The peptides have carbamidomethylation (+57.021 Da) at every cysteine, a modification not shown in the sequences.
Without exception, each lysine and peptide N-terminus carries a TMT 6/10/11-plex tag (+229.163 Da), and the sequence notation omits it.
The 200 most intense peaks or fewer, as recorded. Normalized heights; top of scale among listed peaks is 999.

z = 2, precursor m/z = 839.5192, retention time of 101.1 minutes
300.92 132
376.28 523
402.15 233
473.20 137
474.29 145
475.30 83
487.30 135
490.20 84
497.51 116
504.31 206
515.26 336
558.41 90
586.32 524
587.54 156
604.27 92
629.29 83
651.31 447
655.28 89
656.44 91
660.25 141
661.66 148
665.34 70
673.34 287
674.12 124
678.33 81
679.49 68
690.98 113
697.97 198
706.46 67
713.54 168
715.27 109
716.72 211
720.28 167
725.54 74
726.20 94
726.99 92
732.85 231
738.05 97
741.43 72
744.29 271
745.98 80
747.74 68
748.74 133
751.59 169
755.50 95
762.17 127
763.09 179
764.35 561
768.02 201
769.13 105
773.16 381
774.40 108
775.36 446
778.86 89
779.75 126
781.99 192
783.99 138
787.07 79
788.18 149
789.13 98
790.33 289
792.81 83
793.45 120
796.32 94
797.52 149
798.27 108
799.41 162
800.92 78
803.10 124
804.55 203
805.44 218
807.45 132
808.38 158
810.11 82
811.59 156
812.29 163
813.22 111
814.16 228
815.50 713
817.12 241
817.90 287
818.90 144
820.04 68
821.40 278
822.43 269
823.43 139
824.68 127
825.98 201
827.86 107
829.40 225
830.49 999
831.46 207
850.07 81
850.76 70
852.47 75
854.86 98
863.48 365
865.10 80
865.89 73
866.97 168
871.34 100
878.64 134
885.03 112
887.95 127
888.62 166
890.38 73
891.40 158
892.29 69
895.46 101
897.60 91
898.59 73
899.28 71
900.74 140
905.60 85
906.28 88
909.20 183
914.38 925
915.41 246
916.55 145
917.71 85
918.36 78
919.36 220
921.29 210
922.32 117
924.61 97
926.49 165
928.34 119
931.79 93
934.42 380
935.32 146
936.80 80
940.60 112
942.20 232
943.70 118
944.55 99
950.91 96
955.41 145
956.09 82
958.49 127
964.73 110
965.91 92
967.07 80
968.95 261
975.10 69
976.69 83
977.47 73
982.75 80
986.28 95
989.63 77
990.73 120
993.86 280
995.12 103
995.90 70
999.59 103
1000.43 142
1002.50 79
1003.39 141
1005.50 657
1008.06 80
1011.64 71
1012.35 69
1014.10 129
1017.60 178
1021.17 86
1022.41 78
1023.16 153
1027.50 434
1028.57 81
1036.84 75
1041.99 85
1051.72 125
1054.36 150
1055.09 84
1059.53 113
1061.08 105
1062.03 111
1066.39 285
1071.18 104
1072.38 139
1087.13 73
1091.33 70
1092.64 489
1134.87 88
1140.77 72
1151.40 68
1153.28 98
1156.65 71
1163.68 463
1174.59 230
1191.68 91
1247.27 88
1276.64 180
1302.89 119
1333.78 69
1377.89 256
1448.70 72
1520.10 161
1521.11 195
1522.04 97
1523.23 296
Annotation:
y1 +K 376.28
y2 +Q 504.31
y3 +F 651.31
y4 +L 764.35
y5 +V 863.48
y6 +A 934.42
y7 +A 1005.50
y8 +S 1092.64
y9 +A 1163.68
y10 +L 1276.64
y11 +T 1377.89
b2 +AT 402.15
b3 +L 515.26
b4 +A 586.32
b5 +S 673.34
b6 +A 744.29
b7 +A 815.50
b8 +V 914.38
b9 +L 1027.50
b10 +F 1174.59
b5-H2O 655.28
b10-H2O 1156.65
p-H2O²⁺ 830.49
b8 isotope 915.41
y6 isotope 935.32
b9 isotope 1028.57
Best candidate: ATLASAAVLFQK
Posterior probability: 0.99
Mods: only the fixed ones
Molecular formula: C72[13C]8H134N16[15N]2O20
Explained intensity: 31%
Cleavages seen: 11 of 11
Protein: Phenazine biosynthesis-like domain-containing protein 2 (Pbld2, Q9CXN7)
Location: 82-93
Neutral mass: 1677.024 Da
Peptide ends: one end was not made by the enzyme
Residues the ladder does not order: none

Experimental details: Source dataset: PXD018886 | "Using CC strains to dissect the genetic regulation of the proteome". Material from Mus musculus was analysed. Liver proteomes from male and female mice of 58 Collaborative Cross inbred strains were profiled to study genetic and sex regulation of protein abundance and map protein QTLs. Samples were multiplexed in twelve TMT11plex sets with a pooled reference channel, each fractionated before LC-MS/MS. Liver lysed in urea/EPPS, reduced, alkylated, Lys-C/trypsin digested, TMT11plex labelled with pooled reference channel, basic pH reversed-phase fractionation (12 of 24 fractions), nanoLC on Accucore C18, Orbitrap Fusion Lumos SPS-MS3. Sample details: material: liver; strain: Collaborative Cross inbred strains (mixed); mixed: 10 Collaborative Cross mice of both sexes plus pooled reference channel. Enzyme used for proteolysis: trypsin. The fragmentation method was CID, and the measurements were made on Orbitrap Fusion Lumos. Fragment m/z values are accurate only to about 0.5.